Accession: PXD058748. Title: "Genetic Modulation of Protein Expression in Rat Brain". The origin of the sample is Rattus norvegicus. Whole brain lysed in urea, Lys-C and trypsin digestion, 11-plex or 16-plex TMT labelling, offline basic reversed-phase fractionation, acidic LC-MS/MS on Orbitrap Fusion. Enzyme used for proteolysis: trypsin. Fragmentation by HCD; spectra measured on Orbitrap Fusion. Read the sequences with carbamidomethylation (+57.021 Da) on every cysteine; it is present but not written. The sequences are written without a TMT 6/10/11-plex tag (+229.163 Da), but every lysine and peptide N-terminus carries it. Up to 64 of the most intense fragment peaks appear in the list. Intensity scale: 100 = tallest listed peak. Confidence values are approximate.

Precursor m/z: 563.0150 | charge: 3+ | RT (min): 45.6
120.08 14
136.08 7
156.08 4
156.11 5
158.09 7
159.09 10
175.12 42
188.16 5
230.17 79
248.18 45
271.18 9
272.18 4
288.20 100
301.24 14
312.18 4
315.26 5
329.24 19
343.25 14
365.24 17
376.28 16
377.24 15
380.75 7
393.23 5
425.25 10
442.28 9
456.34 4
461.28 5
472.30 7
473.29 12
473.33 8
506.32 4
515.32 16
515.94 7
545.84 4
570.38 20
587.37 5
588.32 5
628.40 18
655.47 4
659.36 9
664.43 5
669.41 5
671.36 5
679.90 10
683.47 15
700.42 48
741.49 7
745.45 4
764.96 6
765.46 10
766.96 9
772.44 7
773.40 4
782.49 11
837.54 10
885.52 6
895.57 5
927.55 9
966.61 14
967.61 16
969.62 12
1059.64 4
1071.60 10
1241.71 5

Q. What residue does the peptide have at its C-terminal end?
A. Residue: arginine (R).

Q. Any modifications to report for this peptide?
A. No modification to report.

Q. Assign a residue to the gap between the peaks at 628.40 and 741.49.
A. With a residue mass of 113.08, leucine or isoleucine (L/I) matches the gap of 113.09.

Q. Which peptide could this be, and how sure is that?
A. VWLLADKDLR
Confidence in the match: confident

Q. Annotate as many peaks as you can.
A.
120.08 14 n/a
136.08 7 n/a
156.08 4 n/a
156.11 5 n/a
158.09 7 y1-17
159.09 10 imm. W
175.12 42 y1
188.16 5 n/a
230.17 79 tag ion
248.18 45 n/a
271.18 9 y2-17
272.18 4 n/a
288.20 100 y2
301.24 14 a1
312.18 4 n/a
315.26 5 n/a
329.24 19 b1
343.25 14 n/a
365.24 17 n/a
376.28 16 n/a
377.24 15 n/a
380.75 7 y4^2+
393.23 5 n/a
425.25 10 n/a
442.28 9 n/a
456.34 4 n/a
461.28 5 n/a
472.30 7 n/a
473.29 12 n/a
473.33 8 n/a
506.32 4 n/a
515.32 16 b2
515.94 7 n/a
545.84 4 n/a
570.38 20 n/a
587.37 5 n/a
588.32 5 internal DKD
628.40 18 b3
655.47 4 n/a
659.36 9 internal ADKD
664.43 5 n/a
669.41 5 n/a
671.36 5 n/a
679.90 10 y9^2+
683.47 15 n/a
700.42 48 b8^2+
741.49 7 b4
745.45 4 n/a
764.96 6 n/a
765.46 10 n/a
766.96 9 n/a
772.44 7 n/a
773.40 4 n/a
782.49 11 n/a
837.54 10 n/a
885.52 6 n/a
895.57 5 n/a
927.55 9 b6
966.61 14 n/a
967.61 16 n/a
969.62 12 n/a
1059.64 4 y7
1071.60 10 n/a
1241.71 5 n/a